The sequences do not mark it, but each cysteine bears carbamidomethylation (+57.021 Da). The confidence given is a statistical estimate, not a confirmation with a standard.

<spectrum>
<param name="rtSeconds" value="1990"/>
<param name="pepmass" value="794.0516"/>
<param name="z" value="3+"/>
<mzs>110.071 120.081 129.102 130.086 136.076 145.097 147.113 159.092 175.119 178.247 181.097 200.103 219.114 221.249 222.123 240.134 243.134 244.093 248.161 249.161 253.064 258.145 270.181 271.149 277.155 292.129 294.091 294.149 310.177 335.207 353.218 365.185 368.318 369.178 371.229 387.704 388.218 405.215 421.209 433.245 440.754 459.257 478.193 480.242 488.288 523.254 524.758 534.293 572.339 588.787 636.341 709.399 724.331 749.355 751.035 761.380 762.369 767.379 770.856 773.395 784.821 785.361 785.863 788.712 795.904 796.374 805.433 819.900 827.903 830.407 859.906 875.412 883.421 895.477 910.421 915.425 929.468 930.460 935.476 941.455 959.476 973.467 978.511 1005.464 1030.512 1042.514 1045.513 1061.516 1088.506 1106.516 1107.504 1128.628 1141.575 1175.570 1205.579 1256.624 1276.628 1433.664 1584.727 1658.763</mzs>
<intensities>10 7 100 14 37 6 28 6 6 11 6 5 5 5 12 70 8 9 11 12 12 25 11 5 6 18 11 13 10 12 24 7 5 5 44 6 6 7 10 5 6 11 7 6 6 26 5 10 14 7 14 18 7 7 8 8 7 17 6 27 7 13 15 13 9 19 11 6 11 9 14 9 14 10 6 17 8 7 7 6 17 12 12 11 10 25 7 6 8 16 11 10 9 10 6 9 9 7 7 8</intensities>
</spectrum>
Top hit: EKLYQADVNNVM(ox)WHLGTAM(ox)K [confident, 99%]
Mods: oxidation on M12 and oxidation on M19
Formula: C104H162N28O32S2
Calculated mass: 2379.1351 Da
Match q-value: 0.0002
Precursor neutral mass: 2379.133 Da
Residues whose order the peaks leave open: A6-V8, G16-T17
What each peak is:
* 147.11 = y1 +K
* 294.15 = y2 +M(ox)
* 365.19 = y3 +A
* 523.25 = y5 +GT
* 636.34 = y6 +L
* 773.40 = y7 +H
* 959.48 = y8 +W
* 480.24 = y8++
* 1106.52 = y9 +M(ox)
* 1205.58 = y10 +V
* 1433.66 = y12 +NN
* 859.91 = y15++ +ADV
* 1005.46 = y17++ +YQ
* 751.04 = y19+++ +KL
* 258.15 = b2 +EK
* 371.23 = b3 +L
* 534.29 = b4 +Y
* 1175.57 = b10
* 129.10 = y1-H2O
* 130.09 = y1-NH3
* 459.26 = y5-CH4SO
* 572.34 = y6-CH4SO
* 709.40 = y7-CH4SO
* 895.48 = y8-CH4SO
* 1042.51 = y9-CH4SO
* 1088.51 = y9-H2O
* 1141.58 = y10-CH4SO
* 827.90 = y15-CH4SO++
* 915.43 = y16-NH3++
* 973.47 = y17-CH4SO++
* 240.13 = b2-H2O
* 353.22 = b3-H2O
* 830.41 = b7-H2O
* 930.46 = b8-NH3
* 1256.62 = b11-H2O
* 200.10 = int. QA
* 249.16 = int. LY-CO
* 277.16 = int. LY
* 292.13 = int. YQ
* 405.22 = int. LYQ
* 478.19 = int. YQAD
* 110.07 = Imm-H
* 136.08 = Imm-Y
* 159.09 = Imm-W

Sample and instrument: In terms of species, the sample is from Prevotella intermedia ATCC 25611 = DSM 20706. The sample: strain: ATCC 25611. Proteins were digested with trypsin. Mass spectrometer used: Orbitrap Fusion Lumos.